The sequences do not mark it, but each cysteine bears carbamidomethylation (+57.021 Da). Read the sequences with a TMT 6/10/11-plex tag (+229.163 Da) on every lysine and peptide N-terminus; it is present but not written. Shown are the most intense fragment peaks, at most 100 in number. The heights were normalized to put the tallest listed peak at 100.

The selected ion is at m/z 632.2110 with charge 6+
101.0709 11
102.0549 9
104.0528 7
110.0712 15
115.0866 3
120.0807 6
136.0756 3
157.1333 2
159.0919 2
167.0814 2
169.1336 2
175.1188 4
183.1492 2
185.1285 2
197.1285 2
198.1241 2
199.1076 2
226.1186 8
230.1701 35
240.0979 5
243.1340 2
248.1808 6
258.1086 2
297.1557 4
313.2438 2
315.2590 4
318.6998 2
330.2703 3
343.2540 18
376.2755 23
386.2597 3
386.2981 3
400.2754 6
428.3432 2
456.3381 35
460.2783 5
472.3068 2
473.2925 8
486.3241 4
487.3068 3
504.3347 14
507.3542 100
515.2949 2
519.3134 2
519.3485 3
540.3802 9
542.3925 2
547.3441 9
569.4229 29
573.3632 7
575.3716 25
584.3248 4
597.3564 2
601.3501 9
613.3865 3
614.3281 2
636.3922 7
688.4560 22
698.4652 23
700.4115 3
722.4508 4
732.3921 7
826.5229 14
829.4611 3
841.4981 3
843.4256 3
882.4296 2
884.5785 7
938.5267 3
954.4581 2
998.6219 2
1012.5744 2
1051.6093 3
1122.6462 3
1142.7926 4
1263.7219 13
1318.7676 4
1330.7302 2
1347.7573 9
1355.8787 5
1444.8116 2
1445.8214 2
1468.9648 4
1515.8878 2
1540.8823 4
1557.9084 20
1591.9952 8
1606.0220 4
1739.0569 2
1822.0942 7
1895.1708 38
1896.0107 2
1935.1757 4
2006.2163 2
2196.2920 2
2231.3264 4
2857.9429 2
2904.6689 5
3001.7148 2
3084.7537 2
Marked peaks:
376.28,y1
504.33,y2
575.37,y3
688.46,y4
884.58,y6
998.62,y7
1355.88,y8
1468.96,y9
1606.02,y10
1822.09,y12
1935.18,y13
2006.22,y14
2231.33,y16
343.25,b1
456.34,b2
569.42,b3
698.47,b4
826.52,b5
1557.91,b9
2904.67,b19
3001.71,b20
486.32,y2-H2O
487.31,y2-NH3
1540.88,b9-NH3
315.26,a1
428.34,a2
157.13,internal-AL-CO
169.13,internal-PV-CO
185.13,internal-AL
197.13,internal-PV
198.12,internal-PQ-CO
226.12,internal-PQ
240.10,internal-EQ-H2O
243.13,internal-LE
258.11,internal-EQ
297.16,internal-PQA
472.31,internal-KN
473.29,internal-KD
601.35,internal-QKD
722.45,internal-HLKN
732.39,internal-MQKD
101.07,Q immonium
102.05,E immonium
104.05,M immonium
110.07,H immonium
230.17,cleaved tag
ID: LILEQMQKDPQALSEHLKNPVIAQK
Estimated probability: 99%
Mass error: +0.5 ppm
Explained intensity: 57%
Backbone bonds with an ion: 19 of 24
Precursor neutral mass: 3787.222 Da

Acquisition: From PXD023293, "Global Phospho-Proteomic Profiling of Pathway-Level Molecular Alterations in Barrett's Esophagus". The sample was taken from Homo sapiens. Conditions of this sample: material: esophageal biopsy; multiplexed: Barrett's esophagus, paired adjacent normal and non-Barrett's control biopsies. The digesting enzyme was trypsin. Mass spectrometer: Q Exactive HF-X. Fragments with a clear isotope pattern were recalculated as singly charged ions.